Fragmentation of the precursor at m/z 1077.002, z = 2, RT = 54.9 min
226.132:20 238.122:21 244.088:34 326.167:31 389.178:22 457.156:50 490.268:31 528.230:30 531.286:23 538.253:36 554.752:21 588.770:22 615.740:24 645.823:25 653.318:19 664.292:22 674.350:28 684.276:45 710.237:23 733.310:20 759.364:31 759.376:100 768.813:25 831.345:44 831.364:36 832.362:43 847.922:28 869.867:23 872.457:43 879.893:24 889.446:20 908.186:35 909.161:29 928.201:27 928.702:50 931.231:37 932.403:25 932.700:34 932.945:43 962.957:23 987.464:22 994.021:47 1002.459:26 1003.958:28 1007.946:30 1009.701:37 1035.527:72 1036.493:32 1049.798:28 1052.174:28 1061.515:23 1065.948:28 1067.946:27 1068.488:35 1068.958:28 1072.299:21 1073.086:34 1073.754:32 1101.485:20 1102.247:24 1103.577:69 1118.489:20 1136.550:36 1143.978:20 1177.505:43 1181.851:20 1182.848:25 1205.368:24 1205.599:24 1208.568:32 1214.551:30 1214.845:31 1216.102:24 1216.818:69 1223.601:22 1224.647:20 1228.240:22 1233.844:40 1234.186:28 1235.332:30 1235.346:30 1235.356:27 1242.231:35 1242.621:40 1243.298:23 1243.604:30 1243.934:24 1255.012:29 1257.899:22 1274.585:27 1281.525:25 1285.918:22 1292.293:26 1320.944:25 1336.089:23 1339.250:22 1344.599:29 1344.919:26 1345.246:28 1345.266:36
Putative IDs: {"DDPEVQFTWYINNEQVR": 0.99}
PTMs: none
Formula: C96H137N25O32
Calculated monoisotopic mass: 2151.9861 Da
Bond coverage: 8 of 16
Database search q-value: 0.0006
Termini: one end was not made by the enzyme
Residues whose order the peaks leave open: D1-E4, V5-Q6, E14-R17
Fragment matches: b4 = 457.156, y4 = 531.286, y10-NH3++ = 653.318, b6 = 684.276, y6 = 759.376, b7 = 831.345, y7 = 872.457, b8 = 932.403, y8 = 1035.527, p-NH3++ = 1068.488, b9 = 1118.489, b10 = 1281.525

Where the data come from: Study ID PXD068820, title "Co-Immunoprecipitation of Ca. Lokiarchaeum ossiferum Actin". organism=Candidatus Lokiarchaeum ossiferum. Protease: trypsin. Note that the instrument was timsTOF HT.